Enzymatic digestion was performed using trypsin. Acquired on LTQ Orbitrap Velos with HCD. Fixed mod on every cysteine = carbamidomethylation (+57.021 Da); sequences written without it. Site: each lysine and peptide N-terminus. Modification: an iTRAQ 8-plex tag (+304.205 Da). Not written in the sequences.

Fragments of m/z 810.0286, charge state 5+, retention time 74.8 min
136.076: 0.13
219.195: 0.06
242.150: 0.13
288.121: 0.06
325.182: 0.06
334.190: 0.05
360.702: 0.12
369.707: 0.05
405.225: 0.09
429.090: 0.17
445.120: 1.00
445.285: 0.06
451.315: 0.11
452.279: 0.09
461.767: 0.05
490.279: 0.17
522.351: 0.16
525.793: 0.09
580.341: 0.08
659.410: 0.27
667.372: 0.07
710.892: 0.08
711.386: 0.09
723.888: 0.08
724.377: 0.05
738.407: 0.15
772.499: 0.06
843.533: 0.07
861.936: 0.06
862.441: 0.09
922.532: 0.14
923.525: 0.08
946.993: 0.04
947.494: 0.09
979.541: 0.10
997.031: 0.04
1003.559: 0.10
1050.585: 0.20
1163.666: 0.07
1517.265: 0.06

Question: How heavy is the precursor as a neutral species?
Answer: 4045.107 Da. Working: subtract the proton mass 1.00728 from the m/z, then multiply by 5.

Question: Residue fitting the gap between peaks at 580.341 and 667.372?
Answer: The gap is 87.031, which matches serine (S), residue mass 87.032.

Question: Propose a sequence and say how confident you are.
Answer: FQSAAIGALQEASEAYLVGLFEDTNLCAIHAK [99%]

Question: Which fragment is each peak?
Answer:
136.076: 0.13 Y immonium
219.195: 0.06 ?
242.150: 0.13 int. LQ
288.121: 0.06 int. EAS
325.182: 0.06 ?
334.190: 0.05 ?
360.702: 0.12 ?
369.707: 0.05 ?
405.225: 0.09 ?
429.090: 0.17 ?
445.120: 1.00 ?
445.285: 0.06 ?
451.315: 0.11 y1
452.279: 0.09 b1
461.767: 0.05 ?
490.279: 0.17 ?
522.351: 0.16 y2
525.793: 0.09 ?
580.341: 0.08 b2
659.410: 0.27 y3
667.372: 0.07 b3
710.892: 0.08 ?
711.386: 0.09 ?
723.888: 0.08 y10^2+
724.377: 0.05 y10^2+ 13C
738.407: 0.15 b4
772.499: 0.06 y4
843.533: 0.07 y5
861.936: 0.06 y12^2+
862.441: 0.09 y12^2+ 13C
922.532: 0.14 b6
923.525: 0.08 b6 13C
946.993: 0.04 y14^2+
947.494: 0.09 y14^2+ 13C
979.541: 0.10 b7
997.031: 0.04 ?
1003.559: 0.10 y6
1050.585: 0.20 b8
1163.666: 0.07 b9
1517.265: 0.06 ?

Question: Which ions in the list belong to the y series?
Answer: y1, y2, y3, y4, y5, y6, y10, y12 and y14.

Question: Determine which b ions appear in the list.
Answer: b1, b2, b3, b4, b6, b7, b8 and b9.